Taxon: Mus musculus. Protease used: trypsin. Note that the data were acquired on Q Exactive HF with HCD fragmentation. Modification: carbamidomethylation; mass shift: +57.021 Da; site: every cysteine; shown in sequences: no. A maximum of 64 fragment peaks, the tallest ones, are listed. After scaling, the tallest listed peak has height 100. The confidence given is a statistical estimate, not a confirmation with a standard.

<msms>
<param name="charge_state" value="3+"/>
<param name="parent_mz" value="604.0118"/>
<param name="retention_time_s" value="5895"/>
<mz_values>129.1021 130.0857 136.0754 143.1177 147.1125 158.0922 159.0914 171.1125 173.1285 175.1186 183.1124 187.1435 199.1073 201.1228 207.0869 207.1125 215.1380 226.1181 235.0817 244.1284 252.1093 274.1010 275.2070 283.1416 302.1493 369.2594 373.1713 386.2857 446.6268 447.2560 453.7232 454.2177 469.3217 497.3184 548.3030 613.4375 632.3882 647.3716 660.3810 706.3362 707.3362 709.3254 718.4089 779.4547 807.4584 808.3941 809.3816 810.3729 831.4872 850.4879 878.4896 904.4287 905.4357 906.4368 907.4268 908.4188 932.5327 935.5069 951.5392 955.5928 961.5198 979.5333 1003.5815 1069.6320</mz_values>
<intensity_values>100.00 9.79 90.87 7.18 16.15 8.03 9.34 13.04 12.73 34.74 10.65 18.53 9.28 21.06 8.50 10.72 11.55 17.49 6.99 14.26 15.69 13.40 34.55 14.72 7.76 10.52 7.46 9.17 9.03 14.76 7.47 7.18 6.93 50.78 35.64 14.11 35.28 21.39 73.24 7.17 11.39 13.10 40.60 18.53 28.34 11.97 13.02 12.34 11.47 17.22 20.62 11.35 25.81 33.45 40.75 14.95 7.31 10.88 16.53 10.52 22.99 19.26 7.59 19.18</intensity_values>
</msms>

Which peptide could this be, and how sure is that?
RVIQYFATIAVTGDKK (prob. 0.99)

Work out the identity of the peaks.
129.1021: y1-H2O, 130.0857: y1-NH3, 136.0754: imm. Y, 143.1177: int. AV-CO, 147.1125: y1, 171.1125: int. AV, 173.1285: int. VT-CO, 183.1124: int. VT-H2O, 187.1435: int. TI-CO, 201.1228: int. VT, 215.1380: int. TI, 244.1284: int. DK, 274.1010: int. TGD, 275.2070: y2, 369.2594: b3, 373.1713: int. VTGD, 447.2560: y4, 469.3217: a4, 497.3184: b4, 548.3030: y5, 632.3882: a5, 647.3716: y6, 660.3810: b5, 718.4089: y7, 831.4872: y8, 850.4879: a7, 878.4896: b7, 932.5327: y9, 951.5392: a8, 961.5198: b8-H2O, 979.5333: b8, 1003.5815: y10